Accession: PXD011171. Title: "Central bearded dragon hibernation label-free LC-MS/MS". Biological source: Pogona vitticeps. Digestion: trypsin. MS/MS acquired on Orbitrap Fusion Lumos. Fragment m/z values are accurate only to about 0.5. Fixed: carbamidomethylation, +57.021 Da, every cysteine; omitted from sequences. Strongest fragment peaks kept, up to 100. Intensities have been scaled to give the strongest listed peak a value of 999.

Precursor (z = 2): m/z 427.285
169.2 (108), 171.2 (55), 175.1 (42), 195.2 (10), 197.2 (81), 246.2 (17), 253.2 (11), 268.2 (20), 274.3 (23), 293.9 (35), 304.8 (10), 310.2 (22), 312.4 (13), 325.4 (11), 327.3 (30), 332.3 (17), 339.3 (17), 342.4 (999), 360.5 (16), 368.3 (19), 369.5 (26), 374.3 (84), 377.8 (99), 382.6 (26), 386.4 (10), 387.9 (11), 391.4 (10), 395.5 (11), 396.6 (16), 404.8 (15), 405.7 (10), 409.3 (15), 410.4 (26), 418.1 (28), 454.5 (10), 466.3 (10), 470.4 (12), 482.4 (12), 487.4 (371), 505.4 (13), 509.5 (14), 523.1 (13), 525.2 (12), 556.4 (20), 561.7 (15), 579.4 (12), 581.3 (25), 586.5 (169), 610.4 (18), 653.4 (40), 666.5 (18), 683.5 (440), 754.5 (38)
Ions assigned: {"175.1": "y1", "374.3": "y3", "487.4": "y4", "586.5": "y5", "293.9": "y5 2+", "683.5": "y6", "342.4": "y6 2+", "754.5": "y7", "377.8": "y7 2+", "171.2": "b2", "268.2": "b3"}
Leading candidate: VAPVIKAR
ID confidence: 99%
Calculated mass: 852.5545 Da
Intensity explained: 73%
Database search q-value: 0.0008
Protein match: Glutamate decarboxylase 2 (GAD2, A0A6J0UD59)
Position in protein: 528-535
Species: Pogona vitticeps
Observed mass: 852.555 Da
Residues whose order the peaks leave open: K6-A7